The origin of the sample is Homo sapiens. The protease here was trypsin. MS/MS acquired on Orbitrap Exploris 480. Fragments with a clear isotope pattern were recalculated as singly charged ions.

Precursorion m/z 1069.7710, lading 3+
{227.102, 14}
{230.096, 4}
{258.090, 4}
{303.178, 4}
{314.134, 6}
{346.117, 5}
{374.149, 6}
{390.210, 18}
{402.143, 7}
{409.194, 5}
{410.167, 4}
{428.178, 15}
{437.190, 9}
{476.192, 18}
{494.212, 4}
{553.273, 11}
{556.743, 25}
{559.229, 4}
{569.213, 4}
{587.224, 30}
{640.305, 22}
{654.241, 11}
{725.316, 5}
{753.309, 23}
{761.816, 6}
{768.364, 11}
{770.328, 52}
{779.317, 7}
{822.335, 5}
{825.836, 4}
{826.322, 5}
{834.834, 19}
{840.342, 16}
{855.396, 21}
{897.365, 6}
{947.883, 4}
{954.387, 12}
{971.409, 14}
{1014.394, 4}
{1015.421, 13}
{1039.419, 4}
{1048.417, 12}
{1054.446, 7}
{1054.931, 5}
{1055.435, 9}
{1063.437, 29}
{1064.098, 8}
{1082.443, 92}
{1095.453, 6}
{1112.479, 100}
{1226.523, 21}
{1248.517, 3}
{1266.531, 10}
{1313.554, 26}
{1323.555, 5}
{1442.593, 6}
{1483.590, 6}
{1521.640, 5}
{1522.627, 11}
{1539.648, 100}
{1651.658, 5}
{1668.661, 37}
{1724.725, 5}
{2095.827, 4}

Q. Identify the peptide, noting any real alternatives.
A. GGQGHGC(cam)VSGGQPSGC(cam)GQPESNPC(cam)SQSYSQR (99%)

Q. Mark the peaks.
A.
1112.479 y9
1539.648 y13
1082.443 b12
770.328 y13++
1668.661 b18
587.224 int PSGC(cam)GQ
1063.437 y19++
1313.554 y11
556.743 y9++
753.309 b8
640.305 y5
855.396 y7
1226.523 y10
834.834 b18++
390.210 y3
840.342 b9
428.178 int PESN
227.102 int PE
1015.421 y8
1048.417 b22++
954.387 b11
1522.627 y13-NH3
768.364 y6
553.273 y4
654.241 b7
1266.531 b14
1055.435 y19-NH3++ 13C
437.190 b5
1064.098 parent-NH3+++
1054.446 a12
402.143 int PSGC(cam)
314.134 int PES
761.816 y13-NH3++
1442.593 y12
1483.590 b16
897.365 b10
1095.453 y9-NH3
1323.555 b15
1054.931 y19-NH3++
1724.725 y15
725.316 a8
822.335 b9-H2O
1521.640 y13-H2O
346.117 int C(cam)GQ
826.322 b18-NH3++
409.194 a5
2095.827 b22
303.178 y2
494.212 b6
947.883 b20++
258.090 int PC(cam)
230.096 int PC(cam)-CO
1039.419 b22-H2O++
825.836 b18-H2O++
1248.517 b14-H2O